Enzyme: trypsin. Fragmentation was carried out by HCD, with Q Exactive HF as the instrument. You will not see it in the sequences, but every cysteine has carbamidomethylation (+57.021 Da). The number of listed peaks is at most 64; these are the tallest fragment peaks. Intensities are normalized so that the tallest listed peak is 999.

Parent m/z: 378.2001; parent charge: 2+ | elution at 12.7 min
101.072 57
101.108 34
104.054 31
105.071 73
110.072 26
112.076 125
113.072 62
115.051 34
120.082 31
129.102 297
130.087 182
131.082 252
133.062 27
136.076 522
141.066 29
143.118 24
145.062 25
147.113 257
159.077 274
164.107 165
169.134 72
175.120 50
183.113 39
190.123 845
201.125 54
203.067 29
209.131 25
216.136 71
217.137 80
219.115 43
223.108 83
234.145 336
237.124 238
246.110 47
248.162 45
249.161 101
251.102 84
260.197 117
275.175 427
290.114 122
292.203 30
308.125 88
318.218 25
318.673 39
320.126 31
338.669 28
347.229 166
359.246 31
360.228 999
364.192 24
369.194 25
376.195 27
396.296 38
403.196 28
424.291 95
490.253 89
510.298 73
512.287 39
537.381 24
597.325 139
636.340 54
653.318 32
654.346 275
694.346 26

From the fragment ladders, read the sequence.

The precursor at m/z 378.2001, charge 2+, has a neutral mass of 754.386 Da.

From a start of water plus a proton (19.018), the y ions read from the C-terminal end:
y1 147.113: +128.095 = K
y2 234.145: +87.032 = S
y3 347.229: +113.084 = L/I
y4 510.298: +163.069 = Y
y5 597.325: +87.027 = S
y6 654.346: +57.021 = G
Last y ion to whole peptide (MH+): 101.05 = T

b ladder from the N-terminus, baseline proton = 1.007:
b2 159.077: +158.070 = a gap (could be A + S, or G + T, in either order)
b3 246.110: +87.033 = S

The spectrum matches TGSYLSK, whose calculated mass is 754.386 Da. Telling L from I takes more than these masses.

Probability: 99%
Fragment ions: 147.11 (y1) | 234.15 (y2) | 347.23 (y3) | 510.30 (y4) | 597.33 (y5) | 654.35 (y6) | 159.08 (b2) | 246.11 (b3) | 129.10 (y1-H2O) | 130.09 (y1-NH3) | 216.14 (y2-H2O) | 636.34 (y6-H2O) | 318.67 (y6-H2O++) | 141.07 (b2-H2O) | 131.08 (a2) | 369.19 (precursor-H2O++) | 290.11 (internal-GSY-H2O) | 308.13 (internal-GSY) | 101.11 (K immonium) | 136.08 (Y immonium)